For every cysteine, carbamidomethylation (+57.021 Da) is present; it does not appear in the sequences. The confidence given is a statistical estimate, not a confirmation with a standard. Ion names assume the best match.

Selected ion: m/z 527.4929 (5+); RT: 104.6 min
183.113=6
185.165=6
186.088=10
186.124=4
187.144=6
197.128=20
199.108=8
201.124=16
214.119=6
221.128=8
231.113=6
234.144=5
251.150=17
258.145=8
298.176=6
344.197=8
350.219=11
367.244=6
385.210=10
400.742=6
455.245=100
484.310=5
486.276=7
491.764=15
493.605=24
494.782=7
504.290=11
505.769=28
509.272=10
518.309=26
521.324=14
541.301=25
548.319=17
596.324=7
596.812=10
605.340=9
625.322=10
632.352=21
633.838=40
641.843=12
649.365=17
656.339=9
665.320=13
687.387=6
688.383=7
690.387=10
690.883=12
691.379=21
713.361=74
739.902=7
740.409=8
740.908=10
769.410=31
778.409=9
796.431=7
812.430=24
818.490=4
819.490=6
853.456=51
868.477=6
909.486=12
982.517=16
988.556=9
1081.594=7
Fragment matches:
  251.150 b2
  298.176 internal PSI
  344.197 b6-H2O++
  350.219 b3
  385.210 y6++
  400.742 b7-H2O++
  491.764 y8++
  494.782 b9-H2O++
  504.290 b4-NH3
  518.309 y4
  521.324 b4
  541.301 y9++
  596.812 y10-NH3++
  625.322 y11-NH3++
  632.352 y5
  633.838 y11++
  687.387 b6-H2O
  688.383 b6-NH3
  690.387 y12++
  690.883 y12++ iso1
  740.908 y13++
  769.410 y6
  818.490 b7
  868.477 y7
  982.517 y8
  988.556 b9-H2O
  1081.594 y9
Candidate: LHVK[+43.0058]PSISTFTLGQVNVHNPFVR
ID confidence: 90%
Other candidates: none close
Modifications: carbamylation on K4
Chemical formula: C120H189N35O32
Error: +1.6 ppm
Share of listed intensity explained: 38%
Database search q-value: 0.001
Protein match: Vitellogenin (NEMVEDRAFT_v1g205229, A7S177)
Position in protein: 956-978
Observed mass: 2632.428 Da

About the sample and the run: The sample is from Nematostella vectensis. Enzyme used for proteolysis: trypsin. Instrument = Q Exactive; fragmentation = HCD.